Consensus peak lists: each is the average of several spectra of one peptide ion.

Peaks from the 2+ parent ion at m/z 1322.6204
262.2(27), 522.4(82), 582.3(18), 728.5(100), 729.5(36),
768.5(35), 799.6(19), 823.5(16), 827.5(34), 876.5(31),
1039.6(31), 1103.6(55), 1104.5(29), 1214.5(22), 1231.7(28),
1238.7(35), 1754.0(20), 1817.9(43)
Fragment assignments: 262.2 y2; 522.4 y4; 728.5 b7; 729.5 b7 isotope; 768.5 y6; 799.6 a8; 827.5 b8; 1103.6 y9; 1104.5 y9 isotope; 1214.5 y10-NH3; 1231.7 y10; 1817.9 y16
Best match: LVTDDPSVIDSSLAQYGDM(ox)VYPDK (confidence 0.90)
Modifications: oxidation on M19 | Monoisotopic mass: 2643.2262 Da | Explained intensity: 77% | Cleavages seen: 7 of 23 | Residues whose order the peaks leave open: L1-S7, I9-A14, Y16-D18, M19-V20, Y21-P22, D23-K24

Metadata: The sample under study is from Zea mays. The spectra were recorded with HCD fragmentation. Expect fragment mass errors of up to 0.5 m/z.